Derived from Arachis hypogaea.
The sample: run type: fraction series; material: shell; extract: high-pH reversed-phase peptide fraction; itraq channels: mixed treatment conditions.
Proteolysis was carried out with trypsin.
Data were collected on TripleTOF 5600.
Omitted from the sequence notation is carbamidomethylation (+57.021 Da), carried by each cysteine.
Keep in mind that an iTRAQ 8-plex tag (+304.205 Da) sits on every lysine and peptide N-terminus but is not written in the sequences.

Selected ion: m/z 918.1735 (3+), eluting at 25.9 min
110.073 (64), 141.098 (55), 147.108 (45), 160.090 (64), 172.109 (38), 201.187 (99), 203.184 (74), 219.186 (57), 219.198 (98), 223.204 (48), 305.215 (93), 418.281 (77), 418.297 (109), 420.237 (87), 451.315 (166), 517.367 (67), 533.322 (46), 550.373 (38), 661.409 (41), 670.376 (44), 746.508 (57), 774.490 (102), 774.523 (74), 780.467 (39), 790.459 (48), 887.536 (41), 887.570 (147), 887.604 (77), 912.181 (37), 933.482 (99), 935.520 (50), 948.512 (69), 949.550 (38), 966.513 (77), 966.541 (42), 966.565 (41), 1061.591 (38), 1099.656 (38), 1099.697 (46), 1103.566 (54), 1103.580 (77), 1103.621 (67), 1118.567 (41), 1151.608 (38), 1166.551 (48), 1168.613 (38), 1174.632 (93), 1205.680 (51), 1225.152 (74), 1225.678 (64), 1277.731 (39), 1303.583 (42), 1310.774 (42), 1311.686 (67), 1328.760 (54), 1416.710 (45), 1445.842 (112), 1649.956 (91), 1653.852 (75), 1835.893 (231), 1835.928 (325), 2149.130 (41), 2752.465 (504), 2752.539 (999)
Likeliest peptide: LVSGLIPDAGTIHAHGEETVK
Match probability: 99%
PTMs: only the fixed ones
Molecular formula: C108[13C]14H202N32[15N]2O37
Monoisotopic mass: 2751.5381 Da
Precursor mass error: -14.3 ppm
Explained intensity: 29%
Cleavages seen: 15 of 20
Explained peaks: H immonium = 110.073, b1 = 418.297, y1 = 451.315, b2 = 517.367, y2 = 550.373, b4 = 661.409, b5 = 774.490, y4 = 780.467, b6 = 887.570, prec-18^3 = 912.181, y15^2 = 933.482, y6-18 = 948.512, y6 = 966.541, b8 = 1099.656, y7 = 1103.580, y19^2 = 1118.567, b20^2 = 1151.608, y8 = 1174.632, b11-18 = 1310.774, y9 = 1311.686, b11 = 1328.760, b14 = 1649.956, y13 = 1653.852, y18 = 2149.130